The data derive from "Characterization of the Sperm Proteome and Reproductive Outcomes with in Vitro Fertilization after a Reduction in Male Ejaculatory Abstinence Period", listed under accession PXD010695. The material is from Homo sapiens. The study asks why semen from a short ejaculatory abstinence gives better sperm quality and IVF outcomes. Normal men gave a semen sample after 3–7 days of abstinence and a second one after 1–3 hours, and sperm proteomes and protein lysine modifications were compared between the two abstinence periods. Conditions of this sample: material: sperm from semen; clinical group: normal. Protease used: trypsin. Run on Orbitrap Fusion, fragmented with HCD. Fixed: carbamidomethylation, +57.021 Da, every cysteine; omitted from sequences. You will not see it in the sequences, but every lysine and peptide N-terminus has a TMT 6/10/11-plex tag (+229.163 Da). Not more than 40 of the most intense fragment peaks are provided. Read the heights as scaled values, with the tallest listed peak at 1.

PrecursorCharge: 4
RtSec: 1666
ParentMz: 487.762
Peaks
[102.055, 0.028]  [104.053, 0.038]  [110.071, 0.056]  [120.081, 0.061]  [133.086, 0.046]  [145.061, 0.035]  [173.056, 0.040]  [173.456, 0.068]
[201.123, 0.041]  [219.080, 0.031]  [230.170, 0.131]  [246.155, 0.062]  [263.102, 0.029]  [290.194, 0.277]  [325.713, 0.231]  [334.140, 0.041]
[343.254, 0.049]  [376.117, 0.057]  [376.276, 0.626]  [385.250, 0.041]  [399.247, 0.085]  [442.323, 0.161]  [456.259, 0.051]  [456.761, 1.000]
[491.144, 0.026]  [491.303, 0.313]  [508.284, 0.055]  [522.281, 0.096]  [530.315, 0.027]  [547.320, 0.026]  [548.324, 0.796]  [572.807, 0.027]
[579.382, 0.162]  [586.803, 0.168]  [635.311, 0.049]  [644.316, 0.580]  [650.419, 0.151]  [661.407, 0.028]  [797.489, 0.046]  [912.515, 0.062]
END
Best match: IVHAFDMEDLGDK
Probability correct: 99%
Lower-ranked matches: nothing close
Chemical formula: C81[13C]8H140N18[15N]2O26S | Calculated mass: 1947.0177 Da | Bonds covered: 12 of 12 | Protein: CDGSH iron-sulfur domain-containing protein 1 (CISD1, Q9NZ45) | Protein positions: 56-68 | Neutral mass: 1947.019 Da
Interpreted peaks: 376.28 (y_1), 491.30 (y_2), 246.16 (y_2++), 548.32 (y_3), 661.41 (y_4), 343.25 (b_1), 442.32 (b_2), 579.38 (b_3), 290.19 (b_3++), 650.42 (b_4), 325.71 (b_4++), 797.49 (b_5), 399.25 (b_5++), 912.52 (b_6), 456.76 (b_6++), 522.28 (b_7++), 586.80 (b_8++), 644.32 (b_9++), 530.32 (y_3-H2O), 635.31 (b_9-H2O++), 145.06 (GD-CO internal), 173.06 (GD internal), 263.10 (FD internal), 334.14 (AFD internal), 376.12 (DME internal), 491.14 (DMED internal), 102.06 (Imm-E), 104.05 (Imm-M), 110.07 (Imm-H), 120.08 (Imm-F), 230.17 (cleaved tag)